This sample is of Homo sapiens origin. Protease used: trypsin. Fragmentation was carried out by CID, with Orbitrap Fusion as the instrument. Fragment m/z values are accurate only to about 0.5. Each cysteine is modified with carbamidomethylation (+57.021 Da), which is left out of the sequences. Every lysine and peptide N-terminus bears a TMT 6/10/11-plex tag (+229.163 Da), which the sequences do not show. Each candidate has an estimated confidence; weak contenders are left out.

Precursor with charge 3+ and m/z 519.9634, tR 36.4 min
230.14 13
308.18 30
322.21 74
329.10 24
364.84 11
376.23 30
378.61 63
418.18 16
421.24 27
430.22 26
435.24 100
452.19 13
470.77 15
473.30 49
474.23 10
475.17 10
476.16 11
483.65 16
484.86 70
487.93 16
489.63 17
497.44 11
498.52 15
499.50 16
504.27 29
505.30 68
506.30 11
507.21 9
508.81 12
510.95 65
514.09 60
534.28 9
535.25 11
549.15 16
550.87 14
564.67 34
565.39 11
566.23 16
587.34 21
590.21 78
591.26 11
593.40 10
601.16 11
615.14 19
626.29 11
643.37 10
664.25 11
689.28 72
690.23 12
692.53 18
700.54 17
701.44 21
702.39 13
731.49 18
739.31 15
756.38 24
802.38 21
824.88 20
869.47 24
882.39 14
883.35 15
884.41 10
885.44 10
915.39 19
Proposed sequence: RGAEIIVCTPGR (confidence 0.99)
Calculated mass: 1556.8660 Da
Bonds covered: 7 of 11
Protein: Probable ATP-dependent RNA helicase DDX46 (DDX46, Q7L014)
Organism: Homo sapiens
Stretches of unproven order: R1-E4, P10-G11
Assignments: 329.10 (y3), 430.22 (y4), 590.21 (y5), 689.28 (y6), 802.38 (y7), 915.39 (y8), 643.37 (b4), 322.21 (b4++), 756.38 (b5), 378.61 (b5++), 869.47 (b6), 435.24 (b6++), 484.86 (b7++), 564.67 (b8++), 692.53 (b11++), 626.29 (b4-NH3), 514.09 (precursor-H2O+++), 591.26 (y5 isotope), 690.23 (y6 isotope)